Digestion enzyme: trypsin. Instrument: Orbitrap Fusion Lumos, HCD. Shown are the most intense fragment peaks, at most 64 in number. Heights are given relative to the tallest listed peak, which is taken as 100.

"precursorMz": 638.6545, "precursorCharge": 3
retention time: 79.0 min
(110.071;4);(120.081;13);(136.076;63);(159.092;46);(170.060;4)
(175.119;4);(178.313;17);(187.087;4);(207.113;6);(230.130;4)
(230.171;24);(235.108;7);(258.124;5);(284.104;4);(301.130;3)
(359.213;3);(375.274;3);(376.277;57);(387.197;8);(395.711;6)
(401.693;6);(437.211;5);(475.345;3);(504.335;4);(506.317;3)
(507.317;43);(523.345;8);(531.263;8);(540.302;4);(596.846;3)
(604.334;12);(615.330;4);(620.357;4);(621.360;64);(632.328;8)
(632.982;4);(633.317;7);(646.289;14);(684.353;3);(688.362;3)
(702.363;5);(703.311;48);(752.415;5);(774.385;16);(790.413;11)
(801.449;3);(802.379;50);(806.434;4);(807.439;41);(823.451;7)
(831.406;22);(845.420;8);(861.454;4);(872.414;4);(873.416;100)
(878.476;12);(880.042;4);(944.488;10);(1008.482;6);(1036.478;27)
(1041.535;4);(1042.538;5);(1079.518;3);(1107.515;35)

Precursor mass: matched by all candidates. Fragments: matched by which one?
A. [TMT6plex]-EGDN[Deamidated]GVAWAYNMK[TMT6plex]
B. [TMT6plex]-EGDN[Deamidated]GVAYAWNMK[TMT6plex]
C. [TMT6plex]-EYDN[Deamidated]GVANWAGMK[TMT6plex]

B

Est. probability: 0.99
Peak identities: 376.28 = y1, 507.32 = y2, 621.36 = y3, 807.44 = y4, 878.48 = y5, 1041.54 = y6, 359.21 = b1, 531.26 = b3, 646.29 = b4, 703.31 = b5, 802.38 = b6, 873.42 = b7, 1036.48 = b8, 1107.52 = b9, 604.33 = y3-NH3, 790.41 = y4-NH3, 395.71 = y4-NH3^2, 861.45 = y5-NH3, 774.39 = a6, 845.42 = a7, 1008.48 = a8, 1079.52 = a9, 632.98 = precursor-NH3^3, 207.11 = internal-AY-CO, 230.13 = internal-AW-CO, 235.11 = internal-AY, 258.12 = internal-AW, 301.13 = internal-WN, 136.08 = Y immonium, 159.09 = W immonium, 230.17 = tag ion, 633.32 = precursor-NH3^3 isotope